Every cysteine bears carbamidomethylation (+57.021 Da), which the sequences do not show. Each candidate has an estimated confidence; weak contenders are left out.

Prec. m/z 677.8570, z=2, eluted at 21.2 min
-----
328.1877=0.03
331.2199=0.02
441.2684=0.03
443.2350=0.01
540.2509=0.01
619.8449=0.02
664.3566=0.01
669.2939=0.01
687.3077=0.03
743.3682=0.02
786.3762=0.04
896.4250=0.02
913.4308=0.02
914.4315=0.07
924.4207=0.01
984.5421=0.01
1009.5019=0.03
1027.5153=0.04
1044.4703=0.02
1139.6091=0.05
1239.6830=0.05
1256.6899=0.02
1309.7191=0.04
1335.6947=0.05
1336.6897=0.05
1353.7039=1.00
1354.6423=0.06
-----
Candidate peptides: none found
Precursor neutral mass: 1353.699 Da

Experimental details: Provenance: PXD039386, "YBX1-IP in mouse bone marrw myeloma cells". Species sampled: Mus musculus. Sample conditions: material: bone marrow myeloma cells; treatment: immunoprecipitation with anti-YBX1 antibody; extract: YBX1 immunoprecipitate, in-gel trypsin digest. Protease used: trypsin. These are CID spectra acquired on Q Exactive HF.